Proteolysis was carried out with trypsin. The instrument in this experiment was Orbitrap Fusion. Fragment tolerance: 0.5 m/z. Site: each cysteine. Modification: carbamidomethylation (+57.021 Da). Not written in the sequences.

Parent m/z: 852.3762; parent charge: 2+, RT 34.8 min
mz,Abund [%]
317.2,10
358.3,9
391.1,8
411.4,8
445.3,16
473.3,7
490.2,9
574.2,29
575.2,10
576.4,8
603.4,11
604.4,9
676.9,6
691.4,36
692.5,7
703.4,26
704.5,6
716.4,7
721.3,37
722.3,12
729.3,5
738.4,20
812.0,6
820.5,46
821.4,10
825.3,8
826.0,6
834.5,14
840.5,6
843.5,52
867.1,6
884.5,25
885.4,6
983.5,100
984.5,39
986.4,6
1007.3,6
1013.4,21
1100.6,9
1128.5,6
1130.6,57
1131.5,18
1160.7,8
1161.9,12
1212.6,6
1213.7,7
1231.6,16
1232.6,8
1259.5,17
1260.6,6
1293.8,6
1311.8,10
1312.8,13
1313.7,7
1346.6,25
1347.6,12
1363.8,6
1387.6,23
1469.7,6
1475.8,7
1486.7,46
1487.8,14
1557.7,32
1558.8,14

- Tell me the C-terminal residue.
  K, lysine.

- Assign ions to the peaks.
  y3 +VAK (317.2); y5 +MQ (576.4); y6 +D (691.4); y7 +E (820.5); y8 +Y (983.5); y9 +F (1130.6); y10 +T (1231.6); y11 +D (1346.6); y12 +E (1475.8); y12²⁺ (738.4); b3 +DLE (358.3); b4 +D (473.3); b5 +T (574.2); b6 +F (721.3); b7 +Y (884.5); b8 +E (1013.4); b9 +D (1128.5); b10 +M (1259.5); b11 +Q (1387.6); b12 +V (1486.7); b13 +A (1557.7); y10-H2O (1213.7); y12-H2O²⁺ (729.3); b6-H2O (703.4); b12-NH3 (1469.7); y4 or a4 (445.3); precursor-H2O²⁺ (843.5); b5 13C (575.2); y6 13C (692.5); b6-H2O 13C (704.5); b6 13C (722.3); y7 13C (821.4); b7 13C (885.4); y8 13C (984.5); y9 13C (1131.5); y10 13C (1232.6); b10 13C (1260.6); y11 13C (1347.6); b12 13C (1487.8); b13 13C (1558.8)

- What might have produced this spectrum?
  DLEDTFYEDMQVAK (confident)

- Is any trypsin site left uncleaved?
  No missed cleavages.

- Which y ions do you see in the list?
  y3, y5, y6, y7, y8, y9, y10, y11 and y12.